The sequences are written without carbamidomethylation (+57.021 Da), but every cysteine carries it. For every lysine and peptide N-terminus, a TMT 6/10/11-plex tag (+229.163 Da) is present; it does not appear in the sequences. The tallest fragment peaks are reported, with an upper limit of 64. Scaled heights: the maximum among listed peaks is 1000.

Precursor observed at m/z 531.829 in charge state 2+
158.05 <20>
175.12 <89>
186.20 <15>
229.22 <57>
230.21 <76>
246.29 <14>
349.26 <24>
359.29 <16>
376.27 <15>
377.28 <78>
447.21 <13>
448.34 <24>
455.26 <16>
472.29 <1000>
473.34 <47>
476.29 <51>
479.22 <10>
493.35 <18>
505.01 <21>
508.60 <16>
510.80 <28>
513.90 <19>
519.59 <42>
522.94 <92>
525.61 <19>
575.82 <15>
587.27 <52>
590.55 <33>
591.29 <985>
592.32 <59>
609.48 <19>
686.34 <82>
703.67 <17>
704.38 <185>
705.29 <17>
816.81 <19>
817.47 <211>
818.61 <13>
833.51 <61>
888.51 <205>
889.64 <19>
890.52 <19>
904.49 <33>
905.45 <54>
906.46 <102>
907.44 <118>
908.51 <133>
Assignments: y1 at 175.12, y4 at 472.29, y5 at 587.27, y6 at 686.34, b1 at 377.28, b2 at 476.29, b3 at 591.29, b4 at 704.38, b5 at 817.47, b6 at 888.51, y2-NH3 at 229.22, a1 at 349.26, a2 at 448.34, parent-H2O^2+ at 522.94, y4 isotope at 473.34, b3 isotope at 592.32, b4 isotope at 705.29, b5 isotope at 818.61, b6 isotope at 889.64
Best candidate: FVDLIAR
Conf.: secure
Modified residues: only the fixed ones; Share of listed intensity explained: 77%; Cleavages seen: 6 of 6; Protein: Kinesin-associated protein 3 (PAPYR_283, A0ABQ8UZ41); Location: 485-491; Observed mass: 1061.643 Da

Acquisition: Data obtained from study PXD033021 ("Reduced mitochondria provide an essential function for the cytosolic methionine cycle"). The origin of the sample is Paratrimastix pyriformis. Recorded for this sample: material: cells; tmt channels: differential centrifugation subcellular fractions (LOPIT). Peptides were generated by digestion with trypsin. MS/MS on Orbitrap Fusion, fragmentation by CID. Fragments were measured at unit resolution, so match them within 0.5 m/z.